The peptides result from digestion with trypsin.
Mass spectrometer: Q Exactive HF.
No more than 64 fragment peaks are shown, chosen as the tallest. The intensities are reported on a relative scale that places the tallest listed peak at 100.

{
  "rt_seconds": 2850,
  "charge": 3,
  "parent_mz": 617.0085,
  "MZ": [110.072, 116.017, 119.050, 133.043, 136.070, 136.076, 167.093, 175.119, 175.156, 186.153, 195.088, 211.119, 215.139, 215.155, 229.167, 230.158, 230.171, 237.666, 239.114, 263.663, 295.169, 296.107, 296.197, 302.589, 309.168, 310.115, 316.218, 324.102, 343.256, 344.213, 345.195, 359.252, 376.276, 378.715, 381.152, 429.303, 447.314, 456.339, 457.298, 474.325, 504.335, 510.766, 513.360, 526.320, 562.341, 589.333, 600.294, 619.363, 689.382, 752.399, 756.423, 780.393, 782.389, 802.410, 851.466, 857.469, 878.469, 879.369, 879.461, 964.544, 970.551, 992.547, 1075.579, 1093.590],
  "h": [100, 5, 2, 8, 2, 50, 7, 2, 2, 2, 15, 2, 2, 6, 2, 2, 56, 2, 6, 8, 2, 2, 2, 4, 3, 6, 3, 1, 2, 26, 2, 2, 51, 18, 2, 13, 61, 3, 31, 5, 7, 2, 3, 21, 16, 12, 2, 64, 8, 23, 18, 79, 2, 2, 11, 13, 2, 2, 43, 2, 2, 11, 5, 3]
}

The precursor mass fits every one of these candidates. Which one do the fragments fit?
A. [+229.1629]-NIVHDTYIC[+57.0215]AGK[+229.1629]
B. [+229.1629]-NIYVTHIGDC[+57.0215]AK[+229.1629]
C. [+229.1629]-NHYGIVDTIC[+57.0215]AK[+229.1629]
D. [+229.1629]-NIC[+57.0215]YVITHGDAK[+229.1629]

Option: D; peptide: [+229.1629]-NIC[+57.0215]YVITHGDAK[+229.1629]. For the b and y ions, the match counts are 4 for A, 4 for B, 3 for C and 14 for D.

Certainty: 0.99
Labelled peaks: 110.072 H immonium; 780.393 b4; 619.363 y4; 447.314 y2; 230.171 tag ion; 376.276 y1; 136.076 Y immonium; 879.461 b5; 457.298 b2; 344.213 b1; 752.399 a4; 378.715 y5++; 756.423 y5; 562.341 y3; 195.088 internal HG; 429.303 a2; 857.469 y6; 589.333 a3; 992.547 b6; 851.466 a5; 133.043 C(cam) immonium; 167.093 internal HG-CO; 310.115 internal HGD; 239.114 internal TH; 1075.579 b7-H2O; 316.218 a1; 1093.590 b7; 381.152 internal HGDA; 296.107 internal C[+57.0215]Y-CO; 359.252 y1-NH3; 211.119 internal TH-CO; 215.139 internal IT; 964.544 a6; 970.551 y7; 324.102 internal C[+57.0215]Y